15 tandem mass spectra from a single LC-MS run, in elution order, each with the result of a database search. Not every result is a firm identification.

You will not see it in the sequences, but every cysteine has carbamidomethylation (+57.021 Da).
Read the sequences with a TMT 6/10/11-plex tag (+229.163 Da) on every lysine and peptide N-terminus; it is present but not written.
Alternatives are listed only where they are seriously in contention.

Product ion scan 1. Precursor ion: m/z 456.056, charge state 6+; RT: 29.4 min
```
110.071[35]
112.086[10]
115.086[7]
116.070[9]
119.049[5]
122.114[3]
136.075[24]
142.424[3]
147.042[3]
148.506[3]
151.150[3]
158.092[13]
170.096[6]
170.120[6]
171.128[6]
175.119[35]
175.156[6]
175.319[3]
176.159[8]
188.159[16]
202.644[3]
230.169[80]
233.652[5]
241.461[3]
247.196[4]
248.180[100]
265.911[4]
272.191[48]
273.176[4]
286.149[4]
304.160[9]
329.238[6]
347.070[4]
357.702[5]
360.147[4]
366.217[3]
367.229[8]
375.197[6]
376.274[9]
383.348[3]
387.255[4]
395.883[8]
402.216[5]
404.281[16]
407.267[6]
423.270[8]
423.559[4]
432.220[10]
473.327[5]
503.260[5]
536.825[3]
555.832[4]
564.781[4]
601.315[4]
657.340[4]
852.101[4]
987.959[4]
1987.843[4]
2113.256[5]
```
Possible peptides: none found

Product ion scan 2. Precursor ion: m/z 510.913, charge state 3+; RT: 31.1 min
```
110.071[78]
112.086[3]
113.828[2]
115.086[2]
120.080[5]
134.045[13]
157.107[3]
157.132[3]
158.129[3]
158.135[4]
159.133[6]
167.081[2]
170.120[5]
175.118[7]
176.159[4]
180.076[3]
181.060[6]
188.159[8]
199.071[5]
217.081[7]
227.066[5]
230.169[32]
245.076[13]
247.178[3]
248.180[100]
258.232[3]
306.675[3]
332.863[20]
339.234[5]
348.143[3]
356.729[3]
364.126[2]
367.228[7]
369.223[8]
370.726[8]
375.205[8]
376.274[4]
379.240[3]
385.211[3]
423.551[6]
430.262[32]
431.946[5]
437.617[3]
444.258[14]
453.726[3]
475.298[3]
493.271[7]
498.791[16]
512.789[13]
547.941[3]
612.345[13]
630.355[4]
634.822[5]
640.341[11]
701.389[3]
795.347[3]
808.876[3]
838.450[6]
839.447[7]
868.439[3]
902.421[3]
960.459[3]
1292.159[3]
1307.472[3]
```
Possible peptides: unknown

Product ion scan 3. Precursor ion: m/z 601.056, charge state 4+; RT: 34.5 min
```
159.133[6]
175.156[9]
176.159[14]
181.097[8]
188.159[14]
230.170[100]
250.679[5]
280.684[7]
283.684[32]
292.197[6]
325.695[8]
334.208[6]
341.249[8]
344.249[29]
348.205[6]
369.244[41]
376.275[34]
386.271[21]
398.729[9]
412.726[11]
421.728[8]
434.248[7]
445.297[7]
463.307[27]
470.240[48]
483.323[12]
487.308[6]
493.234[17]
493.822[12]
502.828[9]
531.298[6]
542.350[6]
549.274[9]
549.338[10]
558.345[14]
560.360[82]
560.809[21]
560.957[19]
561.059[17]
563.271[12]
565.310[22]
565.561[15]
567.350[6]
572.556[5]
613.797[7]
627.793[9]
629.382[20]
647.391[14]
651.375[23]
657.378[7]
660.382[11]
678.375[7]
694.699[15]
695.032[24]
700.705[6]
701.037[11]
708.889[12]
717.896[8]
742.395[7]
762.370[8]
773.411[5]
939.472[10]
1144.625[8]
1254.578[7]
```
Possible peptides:
- ESPAAGPRY(+79.97)SEEGLSPSK as its M+1 isotope (less likely, 35%)
- other (more likely than not, 65%)
Matched peaks:
230.170: tag ion
280.684: y(3)^2
376.275: y(1)
445.297: y(2)-H2O
463.307: y(2)
542.350: y(3)-H2O
560.360: y(3)
629.382: y(4)-H2O
647.391: y(4)
742.395: b(6)

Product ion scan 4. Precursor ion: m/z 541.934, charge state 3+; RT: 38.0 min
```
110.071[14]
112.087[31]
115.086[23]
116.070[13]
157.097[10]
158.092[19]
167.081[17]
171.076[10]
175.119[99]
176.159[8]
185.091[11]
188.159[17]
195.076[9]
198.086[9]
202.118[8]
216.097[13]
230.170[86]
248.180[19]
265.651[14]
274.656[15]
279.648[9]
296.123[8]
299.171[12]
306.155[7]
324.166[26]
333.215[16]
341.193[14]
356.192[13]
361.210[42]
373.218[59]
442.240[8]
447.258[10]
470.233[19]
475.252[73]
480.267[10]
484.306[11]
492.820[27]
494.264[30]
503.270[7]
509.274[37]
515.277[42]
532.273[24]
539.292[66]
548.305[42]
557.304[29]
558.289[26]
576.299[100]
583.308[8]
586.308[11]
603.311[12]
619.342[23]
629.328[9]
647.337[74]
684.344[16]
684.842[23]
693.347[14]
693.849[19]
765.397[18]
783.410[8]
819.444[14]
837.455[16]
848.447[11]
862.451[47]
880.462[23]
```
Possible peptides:
- MNTAPSRPS(+79.97)PTR (highly likely, 95%)
Organism: Homo sapiens
Matched peaks:
112.087: R-NH3 immonium
157.097: int(PS-CO)
158.092: y(1)-NH3
167.081: int(PS-H2O)
175.119: y(1)
185.091: int(PS)
198.086: int(NT-H2O)
216.097: int(NT)
230.170: tag ion
333.215: a(1)
341.193: int(PSR)
356.192: y(3)-NH3
361.210: b(1)
373.218: y(3)
442.240: y(4)-H3PO4
447.258: a(2)
475.252: b(2)
494.264: b(7)^2
509.274: prec-H3PO4^3
539.292: y(5)-H3PO4
548.305: a(3)
558.289: b(3)-H2O
576.299: b(3)
583.308: y(11)-H3PO4^2
619.342: a(4)
629.328: b(4)-H2O
647.337: b(4)

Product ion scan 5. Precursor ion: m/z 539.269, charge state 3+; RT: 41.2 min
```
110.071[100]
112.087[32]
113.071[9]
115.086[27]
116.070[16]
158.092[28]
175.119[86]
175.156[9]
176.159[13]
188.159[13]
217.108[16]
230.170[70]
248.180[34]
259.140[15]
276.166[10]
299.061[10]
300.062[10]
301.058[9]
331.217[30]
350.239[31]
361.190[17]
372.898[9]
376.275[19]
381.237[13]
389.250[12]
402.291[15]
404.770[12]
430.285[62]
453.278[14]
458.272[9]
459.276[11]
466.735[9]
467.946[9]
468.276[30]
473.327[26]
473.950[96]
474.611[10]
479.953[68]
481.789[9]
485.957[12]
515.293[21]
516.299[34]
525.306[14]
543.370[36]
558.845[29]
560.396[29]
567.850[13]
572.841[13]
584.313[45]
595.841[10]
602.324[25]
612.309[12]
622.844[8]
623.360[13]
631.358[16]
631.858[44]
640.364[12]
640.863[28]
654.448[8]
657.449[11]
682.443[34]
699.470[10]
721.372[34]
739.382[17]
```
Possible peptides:
- TVLRHS(+79.97)GS(+79.97)LTR (almost certain, 98%)
Organism: Homo sapiens
Matched peaks:
110.071: H immonium
112.087: R-NH3 immonium
158.092: y(1)-NH3
175.119: y(1)
230.170: tag ion
259.140: y(2)-NH3
276.166: y(2)
331.217: b(1)
350.239: b(4)^2
389.250: y(3)
402.291: a(2)
430.285: b(2)
453.278: b(6)-H3PO4^2
458.272: y(4)-H3PO4
481.789: b(7)-H3PO4^2
515.293: y(5)-H3PO4
543.370: b(3)
682.443: b(4)-NH3
699.470: b(4)

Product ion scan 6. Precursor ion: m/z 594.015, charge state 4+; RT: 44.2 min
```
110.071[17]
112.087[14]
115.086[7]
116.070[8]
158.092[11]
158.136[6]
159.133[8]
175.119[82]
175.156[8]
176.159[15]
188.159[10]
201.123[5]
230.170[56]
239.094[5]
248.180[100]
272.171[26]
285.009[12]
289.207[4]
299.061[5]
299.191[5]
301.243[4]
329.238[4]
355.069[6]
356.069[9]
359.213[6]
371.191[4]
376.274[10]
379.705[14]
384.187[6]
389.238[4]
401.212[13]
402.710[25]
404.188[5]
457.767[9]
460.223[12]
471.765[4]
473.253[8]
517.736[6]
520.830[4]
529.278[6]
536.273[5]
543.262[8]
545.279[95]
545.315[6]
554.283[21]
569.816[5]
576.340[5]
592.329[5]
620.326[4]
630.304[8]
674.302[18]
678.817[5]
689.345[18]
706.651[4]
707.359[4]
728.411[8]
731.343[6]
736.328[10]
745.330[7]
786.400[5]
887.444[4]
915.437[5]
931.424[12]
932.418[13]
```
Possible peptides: unidentified

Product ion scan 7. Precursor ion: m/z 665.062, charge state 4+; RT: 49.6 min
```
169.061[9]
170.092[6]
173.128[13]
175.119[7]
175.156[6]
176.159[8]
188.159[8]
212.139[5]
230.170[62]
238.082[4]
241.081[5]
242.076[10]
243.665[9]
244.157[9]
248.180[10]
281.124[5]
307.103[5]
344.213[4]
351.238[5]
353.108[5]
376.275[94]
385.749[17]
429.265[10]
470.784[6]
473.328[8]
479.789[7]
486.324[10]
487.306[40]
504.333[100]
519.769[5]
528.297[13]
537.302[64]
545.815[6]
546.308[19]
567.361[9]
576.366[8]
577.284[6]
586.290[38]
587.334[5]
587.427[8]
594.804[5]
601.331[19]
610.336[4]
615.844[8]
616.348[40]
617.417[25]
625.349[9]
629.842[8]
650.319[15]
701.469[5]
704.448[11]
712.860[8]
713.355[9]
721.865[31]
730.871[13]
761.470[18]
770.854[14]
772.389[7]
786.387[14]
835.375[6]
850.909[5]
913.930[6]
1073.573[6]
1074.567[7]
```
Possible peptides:
- KNS(+79.97)STDQGS(+79.97)DEEGSLQK (highly likely, 95%)
- KNSS(+79.97)TDQGS(+79.97)DEEGSLQK (less likely, 5%)
Organism: Homo sapiens
Matched peaks (best match):
230.170: tag ion
244.157: y(2)-NH3^2
344.213: y(4)-NH3^2
351.238: b(2)^2
376.275: y(1)
385.749: b(3)-H3PO4^2
429.265: b(4)-H3PO4^2
479.789: b(5)-H3PO4^2
486.324: y(2)-H2O
487.306: y(2)-NH3
504.333: y(2)
519.769: b(5)-H2O^2
537.302: b(6)-H3PO4^2
577.284: b(6)-H2O^2
586.290: b(6)^2
587.427: b(1)
601.331: b(7)-H3PO4^2
617.417: y(3)
629.842: b(8)-H3PO4^2
650.319: b(7)^2
701.469: b(2)
704.448: y(4)
761.470: y(5)
770.854: b(10)-H3PO4^2
835.375: b(11)-H3PO4^2

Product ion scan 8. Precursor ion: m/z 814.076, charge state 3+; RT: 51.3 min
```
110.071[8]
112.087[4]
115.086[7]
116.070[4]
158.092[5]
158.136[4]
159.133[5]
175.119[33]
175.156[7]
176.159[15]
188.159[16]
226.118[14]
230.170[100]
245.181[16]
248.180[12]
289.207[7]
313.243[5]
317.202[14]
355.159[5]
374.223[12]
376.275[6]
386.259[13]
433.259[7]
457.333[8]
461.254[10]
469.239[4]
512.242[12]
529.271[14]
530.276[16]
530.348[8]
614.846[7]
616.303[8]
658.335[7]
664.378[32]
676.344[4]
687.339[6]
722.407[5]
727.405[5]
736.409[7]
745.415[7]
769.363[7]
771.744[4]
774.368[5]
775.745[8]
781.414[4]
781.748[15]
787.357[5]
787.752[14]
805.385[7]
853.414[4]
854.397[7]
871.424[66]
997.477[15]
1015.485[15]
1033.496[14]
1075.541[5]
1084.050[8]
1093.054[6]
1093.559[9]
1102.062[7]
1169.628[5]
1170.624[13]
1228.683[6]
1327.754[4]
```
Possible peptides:
- SGSS(+79.97)QELDVKPSASPQER (highly likely, 95%)
Organism: Homo sapiens
Matched peaks:
112.087: R-NH3 immonium
158.092: y(1)-NH3
175.119: y(1)
226.118: int(PQ)
230.170: tag ion
289.207: a(1)
317.202: b(1)
355.159: int(PQE)
374.223: b(2)
433.259: a(3)
457.333: int(VK)
461.254: b(3)
512.242: y(4)-NH3
529.271: y(4)
530.276: b(4)-H3PO4
614.846: y(9)^2
616.303: y(5)
658.335: b(5)-H3PO4
664.378: y(10)^2
687.339: y(6)
736.409: b(10)-H3PO4^2
774.368: y(7)
781.414: prec-H3PO4^3
853.414: y(8)-H2O
854.397: y(8)-NH3
871.424: y(8)
1015.485: b(8)-H3PO4
1228.683: y(9)
1327.754: y(10)

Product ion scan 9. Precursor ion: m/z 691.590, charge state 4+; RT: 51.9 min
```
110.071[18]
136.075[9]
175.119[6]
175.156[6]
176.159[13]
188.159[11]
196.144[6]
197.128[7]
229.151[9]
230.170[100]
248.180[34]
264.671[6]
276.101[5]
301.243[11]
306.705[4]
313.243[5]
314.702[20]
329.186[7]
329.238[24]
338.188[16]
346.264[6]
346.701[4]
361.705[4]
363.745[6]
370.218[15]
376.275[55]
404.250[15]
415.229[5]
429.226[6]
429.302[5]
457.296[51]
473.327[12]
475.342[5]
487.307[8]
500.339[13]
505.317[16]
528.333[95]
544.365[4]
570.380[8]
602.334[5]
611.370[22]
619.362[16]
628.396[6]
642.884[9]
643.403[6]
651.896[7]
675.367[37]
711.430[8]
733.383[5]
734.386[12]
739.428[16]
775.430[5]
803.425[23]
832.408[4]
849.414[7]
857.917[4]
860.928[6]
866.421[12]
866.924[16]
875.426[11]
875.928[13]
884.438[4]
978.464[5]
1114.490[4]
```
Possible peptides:
- VQAM(+15.99)QIS(+79.97)SEKEEDDNEK (about even, 55%)
- VQAM(+15.99)QISS(+79.97)EKEEDDNEK (about even, 45%)
Organism: Homo sapiens
Matched peaks (best match):
230.170: tag ion
276.101: int(M(+15.99)Q)
301.243: a(1)
329.238: b(1)
376.275: y(1)
429.302: a(2)
457.296: b(2)
487.307: y(2)-H2O
500.339: a(3)
505.317: y(2)
528.333: b(3)
602.334: y(3)-NH3
611.370: b(4)-CH4SO
619.362: y(3)
675.367: b(4)
734.386: y(4)
739.428: b(5)-CH4SO
775.430: a(5)
803.425: b(5)
832.408: y(10)-NH3^2
849.414: y(5)
875.426: y(11)-H3PO4^2
875.928: y(11)-H3PO4^2 13C
884.438: b(11)-H2O^2
978.464: y(6)

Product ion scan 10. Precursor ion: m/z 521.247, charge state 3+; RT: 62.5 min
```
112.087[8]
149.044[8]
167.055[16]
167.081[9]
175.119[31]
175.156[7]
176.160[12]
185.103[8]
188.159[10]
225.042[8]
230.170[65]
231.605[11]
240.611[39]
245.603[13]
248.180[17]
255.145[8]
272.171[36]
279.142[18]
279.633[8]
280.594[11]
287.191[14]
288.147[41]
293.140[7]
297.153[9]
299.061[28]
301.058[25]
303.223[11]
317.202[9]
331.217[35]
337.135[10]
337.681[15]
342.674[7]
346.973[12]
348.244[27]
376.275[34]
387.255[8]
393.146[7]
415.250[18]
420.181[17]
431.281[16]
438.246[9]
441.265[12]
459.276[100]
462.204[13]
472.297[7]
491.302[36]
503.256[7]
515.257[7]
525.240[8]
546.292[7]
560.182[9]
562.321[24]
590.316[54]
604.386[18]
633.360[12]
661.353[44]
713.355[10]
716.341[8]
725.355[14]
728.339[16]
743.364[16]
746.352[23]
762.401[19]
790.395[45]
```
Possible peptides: none found

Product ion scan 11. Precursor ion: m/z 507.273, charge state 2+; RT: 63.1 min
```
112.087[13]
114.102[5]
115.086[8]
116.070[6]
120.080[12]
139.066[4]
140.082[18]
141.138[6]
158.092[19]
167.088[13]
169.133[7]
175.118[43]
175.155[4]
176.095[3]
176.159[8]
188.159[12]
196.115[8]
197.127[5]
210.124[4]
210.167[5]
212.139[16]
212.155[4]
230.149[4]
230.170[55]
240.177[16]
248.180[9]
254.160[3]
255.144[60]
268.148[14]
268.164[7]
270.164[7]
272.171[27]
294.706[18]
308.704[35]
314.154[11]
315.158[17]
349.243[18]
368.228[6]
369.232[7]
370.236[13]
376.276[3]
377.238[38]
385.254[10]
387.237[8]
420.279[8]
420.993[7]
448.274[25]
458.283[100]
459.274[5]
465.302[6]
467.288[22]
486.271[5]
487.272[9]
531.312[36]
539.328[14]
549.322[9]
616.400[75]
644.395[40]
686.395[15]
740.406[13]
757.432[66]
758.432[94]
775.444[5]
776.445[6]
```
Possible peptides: no reliable match

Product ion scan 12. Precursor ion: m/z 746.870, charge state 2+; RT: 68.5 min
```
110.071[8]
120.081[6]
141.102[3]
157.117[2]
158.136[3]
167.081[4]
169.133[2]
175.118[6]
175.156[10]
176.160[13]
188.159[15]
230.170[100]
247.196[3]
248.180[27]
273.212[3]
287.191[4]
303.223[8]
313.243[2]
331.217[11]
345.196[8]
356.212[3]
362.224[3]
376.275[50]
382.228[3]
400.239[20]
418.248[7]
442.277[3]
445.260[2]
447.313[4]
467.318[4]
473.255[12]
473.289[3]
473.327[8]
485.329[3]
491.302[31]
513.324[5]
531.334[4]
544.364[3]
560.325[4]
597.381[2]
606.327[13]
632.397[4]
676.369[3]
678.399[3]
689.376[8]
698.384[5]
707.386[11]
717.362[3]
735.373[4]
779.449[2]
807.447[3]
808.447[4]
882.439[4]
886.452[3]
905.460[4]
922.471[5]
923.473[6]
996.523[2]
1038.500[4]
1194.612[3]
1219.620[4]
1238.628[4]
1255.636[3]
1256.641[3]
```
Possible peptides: unassigned

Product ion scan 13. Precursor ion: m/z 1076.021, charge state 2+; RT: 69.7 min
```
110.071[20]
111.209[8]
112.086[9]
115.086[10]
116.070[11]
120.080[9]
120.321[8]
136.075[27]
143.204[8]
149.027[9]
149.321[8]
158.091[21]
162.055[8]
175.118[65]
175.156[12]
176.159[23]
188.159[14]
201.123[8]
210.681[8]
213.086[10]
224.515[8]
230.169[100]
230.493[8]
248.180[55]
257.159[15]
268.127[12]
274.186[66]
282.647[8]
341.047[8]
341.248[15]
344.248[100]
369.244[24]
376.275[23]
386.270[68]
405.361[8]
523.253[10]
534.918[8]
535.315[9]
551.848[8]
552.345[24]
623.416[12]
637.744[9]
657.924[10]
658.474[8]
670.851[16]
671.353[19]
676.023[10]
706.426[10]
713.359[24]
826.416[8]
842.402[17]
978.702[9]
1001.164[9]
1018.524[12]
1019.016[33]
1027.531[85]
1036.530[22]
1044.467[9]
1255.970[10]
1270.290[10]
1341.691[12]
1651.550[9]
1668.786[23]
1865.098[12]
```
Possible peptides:
- RPS(+79.97)VASSVSEEYFEVR (about even, 55%)
- RPSVAS(+79.97)SVSEEYFEVR (less likely, 15%)
- RPSVASS(+79.97)VSEEYFEVR (less likely, 15%)
- RPSVASSVS(+79.97)EEYFEVR (less likely, 10%)
Organism: Homo sapiens
Matched peaks (best match):
112.086: R-NH3 immonium
120.080: F immonium
136.075: Y immonium
158.091: y(1)-NH3
175.118: y(1)
230.169: tag ion
257.159: y(2)-NH3
274.186: y(2)
386.270: b(1)
552.345: b(3)-H3PO4
670.851: b(11)-H3PO4^2
671.353: b(11)-H3PO4^2 13C
713.359: y(5)
842.402: y(6)

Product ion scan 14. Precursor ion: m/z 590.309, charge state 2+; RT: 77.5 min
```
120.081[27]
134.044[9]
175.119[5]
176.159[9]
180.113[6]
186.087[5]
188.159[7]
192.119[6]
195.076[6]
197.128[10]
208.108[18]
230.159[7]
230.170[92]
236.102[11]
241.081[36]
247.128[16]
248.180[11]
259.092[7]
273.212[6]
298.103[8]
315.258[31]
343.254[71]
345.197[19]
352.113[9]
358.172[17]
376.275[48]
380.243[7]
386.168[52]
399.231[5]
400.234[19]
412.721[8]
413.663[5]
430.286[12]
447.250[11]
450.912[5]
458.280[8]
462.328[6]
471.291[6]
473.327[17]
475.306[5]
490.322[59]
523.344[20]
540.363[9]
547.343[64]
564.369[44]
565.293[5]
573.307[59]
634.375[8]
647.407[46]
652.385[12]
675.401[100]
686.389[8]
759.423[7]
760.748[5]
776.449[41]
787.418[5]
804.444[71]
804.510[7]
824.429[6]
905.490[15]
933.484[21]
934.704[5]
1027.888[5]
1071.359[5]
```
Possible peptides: unassigned

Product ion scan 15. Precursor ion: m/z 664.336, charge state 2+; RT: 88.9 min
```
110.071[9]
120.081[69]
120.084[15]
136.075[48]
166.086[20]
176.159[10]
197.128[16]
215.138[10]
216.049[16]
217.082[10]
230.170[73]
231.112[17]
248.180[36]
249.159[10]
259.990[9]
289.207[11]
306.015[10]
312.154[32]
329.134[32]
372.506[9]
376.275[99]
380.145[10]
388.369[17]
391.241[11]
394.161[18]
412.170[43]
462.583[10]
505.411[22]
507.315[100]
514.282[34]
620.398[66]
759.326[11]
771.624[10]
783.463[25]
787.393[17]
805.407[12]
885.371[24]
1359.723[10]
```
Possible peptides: unassigned

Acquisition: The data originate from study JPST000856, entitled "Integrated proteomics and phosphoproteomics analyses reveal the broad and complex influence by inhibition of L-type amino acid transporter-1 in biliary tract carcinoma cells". Sample organism: Homo sapiens. Four biliary tract cancer cell lines were treated with the LAT1-specific inhibitor JPH203 to examine changes in protein expression and phosphorylation signalling. Treated and control samples of each cell line were labelled with tandem mass tags and analysed as whole proteome and as IMAC-enriched phosphoproteome, each labelled set split into several fractions. Sample conditions: strain: KKU-213; material: biliary tract cancer cells; extract: IMAC phosphopeptide enrichment. Digested with trypsin. Acquisition was done on Q Exactive.